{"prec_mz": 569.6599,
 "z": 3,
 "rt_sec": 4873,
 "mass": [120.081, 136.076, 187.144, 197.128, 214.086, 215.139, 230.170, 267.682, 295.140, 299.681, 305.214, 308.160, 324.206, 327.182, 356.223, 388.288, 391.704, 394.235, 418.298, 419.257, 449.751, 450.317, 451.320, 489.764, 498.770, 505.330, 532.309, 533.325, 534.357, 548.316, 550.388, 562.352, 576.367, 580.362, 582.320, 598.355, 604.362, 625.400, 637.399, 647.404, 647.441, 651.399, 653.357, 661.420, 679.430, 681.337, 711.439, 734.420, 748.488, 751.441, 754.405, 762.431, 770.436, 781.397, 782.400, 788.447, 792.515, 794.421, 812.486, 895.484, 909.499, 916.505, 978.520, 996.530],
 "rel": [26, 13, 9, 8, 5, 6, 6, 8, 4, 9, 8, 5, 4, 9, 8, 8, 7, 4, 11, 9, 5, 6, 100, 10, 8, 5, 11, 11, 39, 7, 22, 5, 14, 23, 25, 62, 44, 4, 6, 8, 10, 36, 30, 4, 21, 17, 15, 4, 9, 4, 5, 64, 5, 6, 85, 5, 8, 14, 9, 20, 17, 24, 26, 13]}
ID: (+304.21)-NYAELTIM(+15.99)K(+304.21)
Match probability: 99%
Chemical formula: C64[13C]14H129N13[15N]4O22S | Precursor mass error: +0.5 ppm | Intensity explained: 51% | Cleavages seen: 8 of 8 | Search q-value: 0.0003 | Observed mass: 1705.958 Da
Fragment annotation: 136.076 (Imm-Y), 187.144 (LT-CO internal), 197.128 (LT-H2O internal), 215.139 (LT internal), 267.682 (y2-CH4SO++), 299.681 (y2++), 305.214 (cleaved tag), 356.223 (y3++), 419.257 (b1), 451.320 (y1), 534.357 (y2-CH4SO), 582.320 (b2), 598.355 (y2), 647.441 (y3-CH4SO), 653.357 (b3), 711.439 (y3), 748.488 (y4-CH4SO), 754.405 (a4), 782.400 (b4), 812.486 (y4), 895.484 (b5), 978.520 (b6-H2O), 996.530 (b6)

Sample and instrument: Sample source (organism): Homo sapiens. Recorded for this sample: strain: GSC456; material: glioblastoma stem cells; health: glioblastoma; fraction: 04. Protein cleavage by trypsin. Data were collected with HCD fragmentation on Orbitrap Fusion Lumos.